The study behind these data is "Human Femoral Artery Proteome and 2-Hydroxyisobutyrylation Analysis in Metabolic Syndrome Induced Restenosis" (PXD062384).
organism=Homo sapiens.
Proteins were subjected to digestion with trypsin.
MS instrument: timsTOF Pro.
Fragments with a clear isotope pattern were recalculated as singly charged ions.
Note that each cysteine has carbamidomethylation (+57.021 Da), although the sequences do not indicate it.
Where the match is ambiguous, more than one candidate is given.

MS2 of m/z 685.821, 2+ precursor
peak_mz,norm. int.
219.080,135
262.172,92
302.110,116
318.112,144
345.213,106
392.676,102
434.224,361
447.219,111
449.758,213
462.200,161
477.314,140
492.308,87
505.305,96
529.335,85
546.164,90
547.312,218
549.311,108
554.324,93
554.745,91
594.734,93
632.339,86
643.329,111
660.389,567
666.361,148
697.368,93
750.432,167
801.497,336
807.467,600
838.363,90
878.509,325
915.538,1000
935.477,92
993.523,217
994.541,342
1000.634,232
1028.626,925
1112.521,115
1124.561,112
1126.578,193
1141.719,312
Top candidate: DMMDAFILSAEK - 0.99
Modified residues: none
Molecular formula: C59H95N13O20S2
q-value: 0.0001
Protein: Cytochrome P450 1B1 (CYP1B1, Q16678)
Precursor neutral mass: 1369.627 Da
Identified fragments: a2 (219.080), int(MDA) (318.112), y4 (434.224), b5-H2O (546.164), y5 (547.312), y6 (660.389), y7 (807.467), y8 (878.509), y9 (993.523), y10 (1124.561)